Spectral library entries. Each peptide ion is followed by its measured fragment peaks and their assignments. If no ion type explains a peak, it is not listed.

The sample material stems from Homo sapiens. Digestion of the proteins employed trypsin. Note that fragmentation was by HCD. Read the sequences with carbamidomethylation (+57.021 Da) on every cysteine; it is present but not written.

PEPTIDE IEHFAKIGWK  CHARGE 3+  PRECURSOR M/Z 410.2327
[102.055,381] (immonium E)
[110.072,999] (immonium H)
[120.081,254] (immonium F)
[129.102,649] (y1-H2O)
[130.086,256] (y1-NH3)
[147.113,402] (y1)
[159.092,186] (immonium W)
[215.139,280] (a2)
[243.134,119] (b2)
[249.099,378] (internal EH-H2O)
[257.139,153] (internal HF-CO)
[267.109,307] (internal EH)
[285.136,246] (internal HF)
[329.524,49] (y8+++)
[333.192,96] (y2)
[380.193,132] (b3)
[390.214,378] (y3)
[396.166,97] (internal EHF-H2O)
[414.177,139] (internal EHF)
[493.782,497] (y8++)
[503.300,170] (y4)
[527.257,81] (b4)
[549.299,355] (y9-H2O++)
[558.304,240] (y9++)
[631.394,87] (y5)
[702.428,259] (y6)
[849.499,403] (y7)
Confidence: confident

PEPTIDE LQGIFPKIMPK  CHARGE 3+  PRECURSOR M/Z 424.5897
[120.081,328] (immonium F)
[129.102,31] (y1-H2O)
[143.118,36] (internal GI-CO)
[147.113,28] (y1)
[171.113,49] (internal GI)
[225.124,47] (b2-NH3)
[226.155,40] (y2-H2O)
[242.150,298] (b2)
[244.166,183] (y2)
[357.224,55] (y6++)
[418.915,84] (p-NH3+++)
[430.757,184] (y7++)
[515.810,999] (y9++)
[571.328,848] (y10-NH3++)
[579.839,467] (y10++)
[713.438,314] (y6)
[860.501,89] (y7)
Confidence: confident